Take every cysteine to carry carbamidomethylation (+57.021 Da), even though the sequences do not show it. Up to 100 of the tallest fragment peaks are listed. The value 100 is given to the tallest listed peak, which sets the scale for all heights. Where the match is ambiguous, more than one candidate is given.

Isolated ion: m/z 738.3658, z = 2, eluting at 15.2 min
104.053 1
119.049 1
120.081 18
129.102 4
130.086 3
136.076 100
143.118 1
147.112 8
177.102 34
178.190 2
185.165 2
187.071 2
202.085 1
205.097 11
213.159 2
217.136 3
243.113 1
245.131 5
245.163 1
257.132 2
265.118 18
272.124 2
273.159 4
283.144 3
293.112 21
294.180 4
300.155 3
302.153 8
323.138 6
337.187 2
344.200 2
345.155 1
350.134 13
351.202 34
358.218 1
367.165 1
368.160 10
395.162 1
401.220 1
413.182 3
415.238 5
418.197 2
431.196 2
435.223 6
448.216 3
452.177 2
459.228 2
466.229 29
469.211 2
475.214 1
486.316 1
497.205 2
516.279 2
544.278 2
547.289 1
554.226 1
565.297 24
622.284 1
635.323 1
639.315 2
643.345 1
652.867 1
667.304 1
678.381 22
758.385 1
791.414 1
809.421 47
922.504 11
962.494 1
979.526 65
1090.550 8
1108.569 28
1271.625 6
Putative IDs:
  GFYEGIMLVDGFK 99%
Calculated monoisotopic mass: 1474.7166 Da | Matched intensity: 91% | Backbone bonds with an ion: 11 of 12 | Order not shown by the fragments: G1-F2
Peaks accounted for: {"104.053": "Imm-M", "120.081": "Imm-F", "129.102": "y1-H2O", "130.086": "y1-NH3", "136.076": "Imm-Y", "147.112": "y1", "177.102": "a2", "185.165": "int LV-CO", "187.071": "int EG", "205.097": "b2", "213.159": "int LV", "217.136": "int IM-CO", "245.131": "int IM", "265.118": "int YE-CO", "272.124": "int VDG", "293.112": "int YE", "294.180": "y2", "300.155": "int EGI", "302.153": "int GIM", "344.200": "int MLV", "350.134": "int YEG", "351.202": "y3", "358.218": "int IML", "368.160": "b3", "415.238": "int GIML", "431.196": "int EGIM", "448.216": "y4-H2O", "459.228": "int MLVD", "466.229": "y4", "497.205": "b4", "547.289": "y5-H2O", "554.226": "b5", "565.297": "y5", "639.315": "a6", "667.304": "b6", "678.381": "y6", "791.414": "y7-H2O", "809.421": "y7", "922.504": "y8", "962.494": "y9-NH3", "979.526": "y9", "1090.550": "y10-H2O", "1108.569": "y10", "1271.625": "y11"}

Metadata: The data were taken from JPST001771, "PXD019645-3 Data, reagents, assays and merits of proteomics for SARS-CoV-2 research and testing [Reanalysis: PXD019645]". Conditions of this sample: material: cells. The proteins underwent trypsin digestion. Note that the instrument was Orbitrap Fusion Lumos.